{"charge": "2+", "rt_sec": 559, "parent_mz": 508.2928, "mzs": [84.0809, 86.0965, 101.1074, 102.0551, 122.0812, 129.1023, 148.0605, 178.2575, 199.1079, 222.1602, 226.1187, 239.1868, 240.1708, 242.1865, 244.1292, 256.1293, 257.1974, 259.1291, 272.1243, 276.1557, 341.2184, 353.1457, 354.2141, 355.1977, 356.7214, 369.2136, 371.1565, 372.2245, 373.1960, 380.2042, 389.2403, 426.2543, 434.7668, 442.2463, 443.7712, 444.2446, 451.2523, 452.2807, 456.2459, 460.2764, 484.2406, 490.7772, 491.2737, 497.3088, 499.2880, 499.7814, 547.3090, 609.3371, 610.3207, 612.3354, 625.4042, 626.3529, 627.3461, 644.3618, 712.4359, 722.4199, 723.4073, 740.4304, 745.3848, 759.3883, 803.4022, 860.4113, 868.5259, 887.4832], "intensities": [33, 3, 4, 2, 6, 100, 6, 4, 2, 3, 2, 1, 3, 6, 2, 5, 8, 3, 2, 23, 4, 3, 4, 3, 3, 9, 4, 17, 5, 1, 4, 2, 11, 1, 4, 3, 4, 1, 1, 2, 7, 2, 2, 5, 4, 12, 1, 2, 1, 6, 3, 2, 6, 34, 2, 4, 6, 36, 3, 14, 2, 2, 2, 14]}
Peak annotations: 84.0809 is imm K-NH3 | 86.0965 is imm L/I | 101.1074 is a(1) | 102.0551 is imm E | 148.0605 is y(1) | 239.1868 is b(2)-H2O | 240.1708 is b(2)-NH3 | 242.1865 is int LK | 244.1292 is int KD | 256.1293 is int PSA | 257.1974 is b(2) | 259.1291 is y(2)-NH3 | 276.1557 is y(2) | 354.2141 is b(3)-H2O | 355.1977 is b(3)-NH3 | 369.2136 is int PSAL | 371.1565 is int DPSA | 372.2245 is b(3) | 389.2403 is y(3) | 426.2543 is b(8)-NH3 2+ | 434.7668 is b(8) 2+ | 444.2446 is y(8) 2+ | 460.2764 is y(4) | 497.3088 is int PSALK | 499.2880 is precursor-H2O 2+ | 499.7814 is precursor-NH3 2+ | 547.3090 is y(5) | 609.3371 is b(6)-H2O | 610.3207 is b(6)-NH3 | 626.3529 is y(6)-H2O | 627.3461 is b(6) | 644.3618 is y(6) | 712.4359 is a(7) | 722.4199 is b(7)-H2O | 723.4073 is b(7)-NH3 | 740.4304 is b(7) | 759.3883 is y(7) | 868.5259 is b(8) | 887.4832 is y(8)
Assignment: KKDPSALKE (0.99)
Calculated monoisotopic mass: 1014.5710 Da; Matched intensity: 63%; Bond coverage: 8 of 8; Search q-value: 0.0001; Organism: Homo sapiens; Residues the ladder does not order: none

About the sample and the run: The sample derives from Homo sapiens. Experimental condition: material: cell lysate affinity pull-down; extract: anti-HA pull-down. The enzyme used for digestion was Glu-C. Instrument: Orbitrap Fusion Lumos, HCD.